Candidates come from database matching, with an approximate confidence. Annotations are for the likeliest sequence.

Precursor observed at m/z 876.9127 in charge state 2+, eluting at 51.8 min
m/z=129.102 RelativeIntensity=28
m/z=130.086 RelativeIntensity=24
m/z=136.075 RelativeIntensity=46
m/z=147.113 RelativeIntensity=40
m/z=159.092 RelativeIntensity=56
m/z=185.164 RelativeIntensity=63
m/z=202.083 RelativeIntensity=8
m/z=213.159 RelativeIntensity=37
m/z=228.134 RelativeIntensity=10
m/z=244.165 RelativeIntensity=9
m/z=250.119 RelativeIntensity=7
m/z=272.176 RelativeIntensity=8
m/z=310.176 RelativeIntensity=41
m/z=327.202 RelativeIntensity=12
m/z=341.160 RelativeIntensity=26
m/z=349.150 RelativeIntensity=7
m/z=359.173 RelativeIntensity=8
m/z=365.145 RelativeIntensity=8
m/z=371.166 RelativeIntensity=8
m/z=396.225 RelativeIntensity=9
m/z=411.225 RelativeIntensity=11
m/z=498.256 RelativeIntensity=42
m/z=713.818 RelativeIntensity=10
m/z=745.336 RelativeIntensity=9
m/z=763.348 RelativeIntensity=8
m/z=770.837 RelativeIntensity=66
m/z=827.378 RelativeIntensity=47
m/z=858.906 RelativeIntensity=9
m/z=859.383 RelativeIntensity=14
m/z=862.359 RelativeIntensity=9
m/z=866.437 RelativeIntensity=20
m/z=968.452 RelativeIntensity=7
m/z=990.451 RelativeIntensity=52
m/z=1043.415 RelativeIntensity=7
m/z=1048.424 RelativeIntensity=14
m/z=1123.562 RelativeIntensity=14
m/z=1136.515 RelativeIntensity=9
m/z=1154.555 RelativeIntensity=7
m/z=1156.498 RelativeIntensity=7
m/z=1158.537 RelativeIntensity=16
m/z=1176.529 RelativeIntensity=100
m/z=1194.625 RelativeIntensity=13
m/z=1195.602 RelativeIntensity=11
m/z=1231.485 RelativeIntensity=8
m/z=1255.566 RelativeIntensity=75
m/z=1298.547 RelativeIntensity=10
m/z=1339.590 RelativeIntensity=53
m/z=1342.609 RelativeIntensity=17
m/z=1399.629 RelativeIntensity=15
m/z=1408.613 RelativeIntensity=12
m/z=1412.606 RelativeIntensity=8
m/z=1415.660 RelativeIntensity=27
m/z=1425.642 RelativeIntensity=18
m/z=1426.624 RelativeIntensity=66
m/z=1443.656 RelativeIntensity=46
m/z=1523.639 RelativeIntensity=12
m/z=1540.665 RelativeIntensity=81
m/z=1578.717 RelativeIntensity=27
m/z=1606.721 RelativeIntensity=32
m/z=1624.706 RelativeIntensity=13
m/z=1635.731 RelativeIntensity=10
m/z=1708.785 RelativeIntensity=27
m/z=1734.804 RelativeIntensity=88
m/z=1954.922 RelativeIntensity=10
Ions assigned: {"147.113": "y1", "310.176": "y2", "411.225": "y3", "498.256": "y4", "990.451": "y8", "1176.529": "y9", "1339.590": "y10", "1426.624": "y11", "713.818": "y11²⁺", "1540.665": "y12", "770.837": "y12²⁺", "827.378": "y13²⁺", "213.159": "b2", "327.202": "b3", "1255.566": "b10", "1342.609": "b11", "1443.656": "b12", "1606.721": "b13", "129.102": "y1-H2O", "130.086": "y1-NH3", "1408.613": "y11-H2O", "1523.639": "y12-NH3", "1635.731": "y13-H2O", "396.225": "b4-H2O", "1425.642": "b12-H2O", "185.164": "a2", "1415.660": "a12", "1578.717": "a13", "202.083": "int NS", "228.134": "int LN", "365.145": "int NSY", "136.075": "Y immonium", "159.092": "W immonium"}
First choice: VLNSYWINQDSTYK with a sodium ion in place of a proton (+21.982 Da) (unlocalised)
Reliability: probable, 90%
Neutral mass: 1751.811 Da

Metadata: The sample originates from Sordaria macrospora. Protein cleavage by trypsin.